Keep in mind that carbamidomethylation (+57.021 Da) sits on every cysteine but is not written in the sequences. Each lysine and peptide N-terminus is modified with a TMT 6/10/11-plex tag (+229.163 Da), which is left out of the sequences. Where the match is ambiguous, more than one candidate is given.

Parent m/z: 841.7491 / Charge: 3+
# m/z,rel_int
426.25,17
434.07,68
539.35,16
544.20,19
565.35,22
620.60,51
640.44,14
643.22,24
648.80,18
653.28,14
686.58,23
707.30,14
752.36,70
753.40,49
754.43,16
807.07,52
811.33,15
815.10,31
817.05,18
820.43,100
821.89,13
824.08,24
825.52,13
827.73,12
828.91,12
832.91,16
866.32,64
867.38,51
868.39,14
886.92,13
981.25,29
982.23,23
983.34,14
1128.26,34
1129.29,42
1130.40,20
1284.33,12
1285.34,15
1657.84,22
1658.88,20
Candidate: YIM[+15.9949]VPSGN[+0.9840]MGVFDPTEIHNR, speculative / YIM[+15.9949]VPSGNMGVFDPTEIHNR selected as M+1, speculative / YIM[+15.9949]VPSGNMGVFDPTEIHN[+0.9840]R, speculative
Peak labels (first sequence): y3 +HNR at 426.25; y4 +I at 539.35; y7 +PTE at 866.32; y7^2 at 434.07; y8 +D at 981.25; y9 +F at 1128.26; y11 +GV at 1284.33; y11^2 at 643.22; b3 +YIM[+15.9949] at 653.28; b4 +V at 752.36; b10^2 at 648.80; b13 +VFD at 1657.84; b13-18^2 at 820.43; y8 iso1 at 982.23; b13 iso1 at 1658.88

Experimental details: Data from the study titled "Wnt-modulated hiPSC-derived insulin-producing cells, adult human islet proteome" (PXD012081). The specimen is from Homo sapiens. Conditions of this sample: run type: fraction series; material: hiPSC-derived pancreatic endocrine cells and adult pancreatic islets (mixed in TMT pool); extract: basic pH reversed-phase peptide fraction. The enzyme used for digestion was trypsin. Acquired on Orbitrap Fusion with CID. Fragment masses are of low resolution, good to about 0.5 m/z.